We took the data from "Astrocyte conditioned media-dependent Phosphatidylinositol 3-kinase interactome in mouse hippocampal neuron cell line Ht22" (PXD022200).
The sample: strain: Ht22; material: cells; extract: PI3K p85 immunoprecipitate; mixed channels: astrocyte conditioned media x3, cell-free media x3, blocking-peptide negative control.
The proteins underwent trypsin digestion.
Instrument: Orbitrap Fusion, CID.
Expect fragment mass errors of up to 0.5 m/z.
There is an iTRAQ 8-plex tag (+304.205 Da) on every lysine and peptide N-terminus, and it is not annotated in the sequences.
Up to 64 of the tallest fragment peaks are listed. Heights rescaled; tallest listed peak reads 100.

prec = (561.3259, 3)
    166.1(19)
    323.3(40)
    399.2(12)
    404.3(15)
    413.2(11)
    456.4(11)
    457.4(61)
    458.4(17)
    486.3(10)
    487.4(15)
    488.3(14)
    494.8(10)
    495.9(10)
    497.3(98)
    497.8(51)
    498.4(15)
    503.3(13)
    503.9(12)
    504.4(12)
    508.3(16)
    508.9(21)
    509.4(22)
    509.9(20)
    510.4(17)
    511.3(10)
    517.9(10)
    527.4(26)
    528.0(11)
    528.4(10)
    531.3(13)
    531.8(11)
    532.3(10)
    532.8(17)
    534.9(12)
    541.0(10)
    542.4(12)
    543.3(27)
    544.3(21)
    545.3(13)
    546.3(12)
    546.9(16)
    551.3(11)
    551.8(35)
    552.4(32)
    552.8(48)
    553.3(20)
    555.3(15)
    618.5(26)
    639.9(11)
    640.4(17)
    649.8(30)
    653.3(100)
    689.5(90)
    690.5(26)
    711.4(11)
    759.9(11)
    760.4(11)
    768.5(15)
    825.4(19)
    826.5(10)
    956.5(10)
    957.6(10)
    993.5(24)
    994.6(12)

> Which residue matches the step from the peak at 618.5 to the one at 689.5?
Between the peaks lies a gap of 71.0, matching alanine (A), for which the residue mass is 71.0.

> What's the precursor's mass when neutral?
First m/z − 1.00728, then × 3: 1680.956 Da.

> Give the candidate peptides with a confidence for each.
VTLAPAGGALQHSR (0.99)

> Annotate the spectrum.
y3 (399.2); b1 (404.3); y8 2+ (413.2); b8 2+ (486.3); b2-H2O (487.4); y10 2+ (497.3); y4 (527.4); y11 2+ (532.8); b3 (618.5); y13 2+ (639.9); y5 (640.4); b4 (689.5); b4 13C (690.5); y6 (711.4); y7 (768.5); y8 (825.4); y8 13C (826.5); y10 (993.5); y10 13C (994.6)

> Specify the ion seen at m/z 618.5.
Identity of m/z 618.5: b3 - the first 3 residues (VTL), charge 1+.

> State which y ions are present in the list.
y3, y4, y5, y6, y7, y8, y10, y11 and y13.

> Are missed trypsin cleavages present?
No site was missed.